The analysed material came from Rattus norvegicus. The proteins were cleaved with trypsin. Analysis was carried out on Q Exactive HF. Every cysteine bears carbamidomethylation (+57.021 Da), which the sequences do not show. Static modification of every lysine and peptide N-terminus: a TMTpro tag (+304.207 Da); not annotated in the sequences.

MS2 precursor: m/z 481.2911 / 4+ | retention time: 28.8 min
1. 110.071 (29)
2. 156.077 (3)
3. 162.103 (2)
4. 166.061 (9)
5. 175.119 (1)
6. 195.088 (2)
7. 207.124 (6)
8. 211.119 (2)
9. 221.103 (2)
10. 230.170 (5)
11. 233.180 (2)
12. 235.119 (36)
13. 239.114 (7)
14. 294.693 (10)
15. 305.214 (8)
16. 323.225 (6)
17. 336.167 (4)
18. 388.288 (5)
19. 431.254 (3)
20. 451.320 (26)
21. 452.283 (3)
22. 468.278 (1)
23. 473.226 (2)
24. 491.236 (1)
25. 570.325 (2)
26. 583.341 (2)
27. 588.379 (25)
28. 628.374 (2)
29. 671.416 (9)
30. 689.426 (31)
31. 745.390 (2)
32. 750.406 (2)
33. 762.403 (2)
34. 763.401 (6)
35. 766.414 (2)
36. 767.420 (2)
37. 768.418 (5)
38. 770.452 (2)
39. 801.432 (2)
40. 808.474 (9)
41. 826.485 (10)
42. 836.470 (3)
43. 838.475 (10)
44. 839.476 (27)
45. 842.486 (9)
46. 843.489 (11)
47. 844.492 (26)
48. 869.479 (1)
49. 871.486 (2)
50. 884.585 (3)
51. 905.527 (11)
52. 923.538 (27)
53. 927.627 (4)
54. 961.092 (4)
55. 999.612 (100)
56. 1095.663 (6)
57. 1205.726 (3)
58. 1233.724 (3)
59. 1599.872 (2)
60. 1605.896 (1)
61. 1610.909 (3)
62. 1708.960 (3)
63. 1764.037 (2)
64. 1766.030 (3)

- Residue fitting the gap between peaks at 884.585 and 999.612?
  Delta = 115.027; match: aspartate (D) (residue mass 115.027).

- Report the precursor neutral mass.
  1921.135 Da; that is (m/z − 1.00728) times 4.

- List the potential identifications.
  FKDPHTHK (0.99)

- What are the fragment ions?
  451.320: y1, 588.379: y2, 294.693: y2 2+, 689.426: y3, 826.485: y4, 923.538: y5, 452.283: b1, 884.585: b2, 999.612: b3, 1233.724: b5, 671.416: y3-H2O, 808.474: y4-H2O, 905.527: y5-H2O, 1205.726: a5, 207.124: int(PH-CO), 211.119: int(HT-CO), 221.103: int(HT-H2O), 235.119: int(PH), 239.114: int(HT), 336.167: int(PHT), 473.226: int(PHTH), 110.071: immonium H, 305.214: whole tag